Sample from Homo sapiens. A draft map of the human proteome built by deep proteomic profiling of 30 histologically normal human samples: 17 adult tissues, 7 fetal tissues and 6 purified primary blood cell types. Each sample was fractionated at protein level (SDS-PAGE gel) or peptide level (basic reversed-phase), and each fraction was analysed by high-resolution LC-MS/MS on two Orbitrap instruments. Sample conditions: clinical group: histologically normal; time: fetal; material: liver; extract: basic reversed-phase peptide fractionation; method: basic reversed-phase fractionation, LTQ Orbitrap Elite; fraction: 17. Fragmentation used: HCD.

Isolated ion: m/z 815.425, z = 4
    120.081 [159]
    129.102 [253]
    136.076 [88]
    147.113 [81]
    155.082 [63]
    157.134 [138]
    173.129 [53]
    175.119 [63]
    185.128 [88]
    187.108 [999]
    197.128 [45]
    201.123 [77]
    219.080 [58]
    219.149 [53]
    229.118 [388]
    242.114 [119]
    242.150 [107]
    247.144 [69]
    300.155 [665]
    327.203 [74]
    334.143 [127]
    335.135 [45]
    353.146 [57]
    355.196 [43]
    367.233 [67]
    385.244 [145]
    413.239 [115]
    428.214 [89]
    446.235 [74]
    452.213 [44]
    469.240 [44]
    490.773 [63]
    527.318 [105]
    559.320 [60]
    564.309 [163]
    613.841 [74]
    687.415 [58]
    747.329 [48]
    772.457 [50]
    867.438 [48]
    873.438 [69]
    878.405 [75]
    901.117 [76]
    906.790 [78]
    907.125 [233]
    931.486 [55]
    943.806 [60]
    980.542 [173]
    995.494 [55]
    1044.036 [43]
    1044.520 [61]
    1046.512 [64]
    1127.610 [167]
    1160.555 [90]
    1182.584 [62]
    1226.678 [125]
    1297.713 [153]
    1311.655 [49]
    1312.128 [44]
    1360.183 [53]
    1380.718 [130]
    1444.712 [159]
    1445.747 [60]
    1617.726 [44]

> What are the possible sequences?
IDAIQPGSINYDLLKTENLNDDEKLNNAK
Match probability: 99%

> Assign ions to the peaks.
129.102 → y1-H2O
136.076 → Y immonium
147.113 → y1
201.123 → a2
229.118 → b2
242.114 → int. PGS
300.155 → b3
355.196 → int. PGSI
385.244 → a4
413.239 → b4
428.214 → int. DAIQ
446.235 → y4
469.240 → int. PGSIN
559.320 → y5
687.415 → y6
873.438 → y15(2+)
906.790 → y24(3+)
907.125 → y24(3+) 13C
931.486 → y8
1044.036 → y18(2+)
1046.512 → y9
1160.555 → y10
1182.584 → y20(2+)

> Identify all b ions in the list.
b2, b3 and b4.

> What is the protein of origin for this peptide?
Plastin-2 (LCP1, P13796), residues 556 to 584.

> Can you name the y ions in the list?
y1, y4, y5, y6, y8, y9, y10, y15, y18, y20 and y24.